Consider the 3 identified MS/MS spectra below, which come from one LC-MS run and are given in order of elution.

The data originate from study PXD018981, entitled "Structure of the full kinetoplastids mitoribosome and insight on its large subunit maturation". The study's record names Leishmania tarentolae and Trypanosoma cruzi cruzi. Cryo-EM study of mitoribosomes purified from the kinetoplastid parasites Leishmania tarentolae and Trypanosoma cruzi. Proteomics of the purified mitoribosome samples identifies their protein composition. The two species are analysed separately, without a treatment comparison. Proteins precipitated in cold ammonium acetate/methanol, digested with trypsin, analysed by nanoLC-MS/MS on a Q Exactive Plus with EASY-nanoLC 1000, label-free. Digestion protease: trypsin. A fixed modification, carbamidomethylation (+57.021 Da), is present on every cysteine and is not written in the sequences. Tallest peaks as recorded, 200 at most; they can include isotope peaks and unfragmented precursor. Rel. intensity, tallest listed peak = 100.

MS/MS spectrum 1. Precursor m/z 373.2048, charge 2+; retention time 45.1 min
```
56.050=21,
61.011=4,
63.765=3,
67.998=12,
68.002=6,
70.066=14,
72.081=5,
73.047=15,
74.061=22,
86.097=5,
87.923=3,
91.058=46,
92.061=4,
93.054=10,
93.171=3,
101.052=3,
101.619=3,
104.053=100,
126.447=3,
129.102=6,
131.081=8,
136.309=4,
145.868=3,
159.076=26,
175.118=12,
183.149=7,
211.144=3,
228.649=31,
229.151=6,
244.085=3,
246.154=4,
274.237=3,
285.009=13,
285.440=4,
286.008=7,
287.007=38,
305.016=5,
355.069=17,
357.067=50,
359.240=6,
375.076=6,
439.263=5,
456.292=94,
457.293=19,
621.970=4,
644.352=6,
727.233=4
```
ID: TGMPLAR
Estimated confidence: 99%
Intensity explained: 54%
Assignments:
imm. P: 70.066
a(1): 74.061
imm. L/I: 86.097
imm. M: 104.053
a(2): 131.081
b(2): 159.076
y(1): 175.118
internal PL-CO: 183.149
internal PL: 211.144
y(4) 2+: 228.649
y(4) 2+ 13C: 229.151
y(2): 246.154
y(3): 359.240
y(4)-NH3: 439.263
y(4): 456.292
y(4) 13C: 457.293
y(6): 644.352

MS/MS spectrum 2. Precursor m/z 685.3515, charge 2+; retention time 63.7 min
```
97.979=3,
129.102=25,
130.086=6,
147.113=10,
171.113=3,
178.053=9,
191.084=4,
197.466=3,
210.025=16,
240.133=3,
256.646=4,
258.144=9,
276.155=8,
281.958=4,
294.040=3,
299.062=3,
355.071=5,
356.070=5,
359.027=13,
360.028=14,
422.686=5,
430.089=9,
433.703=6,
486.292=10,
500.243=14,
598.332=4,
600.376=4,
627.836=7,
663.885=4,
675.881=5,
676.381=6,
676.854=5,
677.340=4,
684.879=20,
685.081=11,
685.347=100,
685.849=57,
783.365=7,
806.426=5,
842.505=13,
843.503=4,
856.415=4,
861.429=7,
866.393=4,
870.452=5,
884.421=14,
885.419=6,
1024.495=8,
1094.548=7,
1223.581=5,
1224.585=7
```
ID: DRLDGPETPLEK
Estimated confidence: 99%
Intensity explained: 60%
Assignments:
y(1)-H2O: 129.102
y(1)-NH3: 130.086
y(1): 147.113
y(2)-H2O: 258.144
y(2): 276.155
b(8)-H2O 2+: 433.703
y(4): 486.292
b(4): 500.243
y(11) 2+: 627.836
precursor 2+: 685.347
precursor 2+ 13C: 685.849
b(7): 783.365
a(8): 856.415
b(8)-H2O: 866.393
y(8): 870.452
b(8): 884.421
b(8) 13C: 885.419
b(10): 1094.548
b(11): 1223.581
b(11) 13C: 1224.585

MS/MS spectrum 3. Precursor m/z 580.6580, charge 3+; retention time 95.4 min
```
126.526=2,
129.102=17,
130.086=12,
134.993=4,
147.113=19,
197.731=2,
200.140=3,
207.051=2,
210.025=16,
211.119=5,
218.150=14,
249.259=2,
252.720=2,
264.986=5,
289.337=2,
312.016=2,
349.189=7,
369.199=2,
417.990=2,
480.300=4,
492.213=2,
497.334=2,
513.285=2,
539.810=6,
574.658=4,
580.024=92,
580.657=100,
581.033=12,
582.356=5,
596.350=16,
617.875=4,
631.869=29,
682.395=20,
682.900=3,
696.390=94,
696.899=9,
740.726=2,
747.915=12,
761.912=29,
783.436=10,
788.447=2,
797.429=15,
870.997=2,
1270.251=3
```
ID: ARLRPPNVSSLAEMAK
Estimated confidence: 90%
Intensity explained: 65%
Assignments:
y(1)-H2O: 129.102
y(1)-NH3: 130.086
y(1): 147.113
y(2)-H2O: 200.140
b(2)-NH3: 211.119
y(2): 218.150
y(3): 349.189
b(4)-NH3: 480.300
b(4): 497.334
b(10) 2+: 539.810
precursor-H2O 3+: 574.658
precursor 3+: 580.657
b(11) 2+: 596.350
b(12) 2+: 631.869
b(13) 2+: 696.390
y(14)-H2O 2+: 747.915
b(14) 2+: 761.912
b(7)-NH3: 788.447
b(15) 2+: 797.429